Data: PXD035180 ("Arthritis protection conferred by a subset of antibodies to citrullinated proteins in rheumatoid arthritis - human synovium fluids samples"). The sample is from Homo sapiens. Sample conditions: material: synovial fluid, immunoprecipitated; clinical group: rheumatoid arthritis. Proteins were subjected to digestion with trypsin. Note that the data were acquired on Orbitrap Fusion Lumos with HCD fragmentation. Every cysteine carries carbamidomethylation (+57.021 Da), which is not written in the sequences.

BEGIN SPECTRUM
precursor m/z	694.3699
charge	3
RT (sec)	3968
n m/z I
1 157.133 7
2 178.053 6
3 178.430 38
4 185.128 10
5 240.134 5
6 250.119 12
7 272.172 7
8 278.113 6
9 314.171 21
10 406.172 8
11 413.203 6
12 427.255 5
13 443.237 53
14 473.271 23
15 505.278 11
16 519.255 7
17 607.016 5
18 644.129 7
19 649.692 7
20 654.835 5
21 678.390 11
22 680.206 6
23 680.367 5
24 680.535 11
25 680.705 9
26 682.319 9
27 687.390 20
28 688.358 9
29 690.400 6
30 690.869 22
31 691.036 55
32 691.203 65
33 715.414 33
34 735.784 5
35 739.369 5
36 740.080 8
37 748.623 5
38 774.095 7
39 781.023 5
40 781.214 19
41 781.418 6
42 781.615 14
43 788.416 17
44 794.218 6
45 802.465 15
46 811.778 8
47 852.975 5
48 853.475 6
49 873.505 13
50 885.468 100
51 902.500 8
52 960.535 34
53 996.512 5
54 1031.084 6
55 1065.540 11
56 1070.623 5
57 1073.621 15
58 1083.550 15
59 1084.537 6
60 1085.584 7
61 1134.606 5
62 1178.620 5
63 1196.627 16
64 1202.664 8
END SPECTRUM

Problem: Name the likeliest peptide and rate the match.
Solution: NYQLYKSVSLPSLDPASAK - 0.99

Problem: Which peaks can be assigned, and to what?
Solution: y5 (473.271) | y8 (788.416) | y9 (885.468) | y9^2 (443.237) | y11 (1085.584) | y17^2 (902.500) | b2 (278.113) | b3 (406.172) | b4 (519.255) | b5 (682.319) | b8 (996.512) | b9 (1083.550) | b10 (1196.627) | b9-H2O (1065.540) | b10-H2O (1178.620) | a2 (250.119) | internal PSLD (413.203)

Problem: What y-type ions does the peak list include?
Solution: y5, y8, y9, y11 and y17.

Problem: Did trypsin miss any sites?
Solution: Cleavage was missed after K6, for a total of 1.

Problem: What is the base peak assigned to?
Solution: The signal at m/z 885.468 corresponds to y9, namely the last 9 residues (PSLDPASAK), charge 1+.